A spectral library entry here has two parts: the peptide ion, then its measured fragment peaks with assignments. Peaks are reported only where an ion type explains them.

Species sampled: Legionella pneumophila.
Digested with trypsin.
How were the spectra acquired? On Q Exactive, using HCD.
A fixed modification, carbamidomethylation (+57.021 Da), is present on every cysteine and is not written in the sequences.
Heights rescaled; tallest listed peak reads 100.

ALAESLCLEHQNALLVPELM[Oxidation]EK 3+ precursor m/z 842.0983
102.055 7 imm. E
110.072 13 imm. H
147.113 7 y1
157.134 47 a2
185.129 50 b2
256.165 16 b3
258.145 5 y2-H2O
359.192 5 y3-CH4SO
385.208 7 b4
423.190 5 y3
487.222 6 internal-PELM[Oxidation]
536.274 7 y4
567.316 4 b6-H2O
683.825 6 b12^2
698.373 34 y6-CH4SO
719.345 9 b13^2
762.371 100 y6
797.439 5 y7-CH4SO
861.438 22 y7
910.524 9 y8-CH4SO
974.523 22 y8
1087.607 6 y9
1170.583 5 y20^2
P(correct): 99%

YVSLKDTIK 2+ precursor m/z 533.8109
129.102 36 y1-H2O
130.086 21 y1-NH3
136.076 89 imm. Y
147.113 37 y1
169.097 4 internal-VS-H2O
173.129 26 internal-SL-CO
187.108 3 internal-VS
187.144 5 internal-TI-CO
197.129 5 internal-TI-H2O
201.123 13 internal-SL
215.139 13 internal-TI
235.144 100 a2
244.130 4 internal-KD
260.197 6 y2
263.139 18 b2
332.161 5 b3-H2O
350.171 5 b3
361.244 10 y3
402.745 12 y7^2
444.246 6 internal-SLKD
452.279 7 y8^2
458.261 5 y4-H2O
476.272 8 y4
604.367 12 y5
717.451 9 y6
786.472 6 y7-H2O
804.483 78 y7
807.426 4 b7
903.551 8 y8
P(correct): 99%

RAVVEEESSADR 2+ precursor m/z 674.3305
112.087 4 imm. R-NH3
143.118 14 internal-AV-CO
157.108 12 y1-H2O
158.092 10 y1-NH3
171.113 10 internal-AV
175.119 100 y1
270.181 6 internal-AVV
273.119 4 y2-NH3
274.104 4 internal-SAD
344.156 5 y3-NH3
535.247 19 y5
555.326 13 b5
664.290 14 y6
665.325 17 precursor-H2O^2
665.817 53 precursor-NH3^2
684.369 15 b6
793.333 13 y7
813.410 22 b7
922.376 4 y8
987.473 4 b9
1021.446 4 y9
1058.514 4 b10
1120.510 5 y10
1156.508 5 b11-NH3
1173.539 48 b11
1191.552 27 y11
P(correct): 99%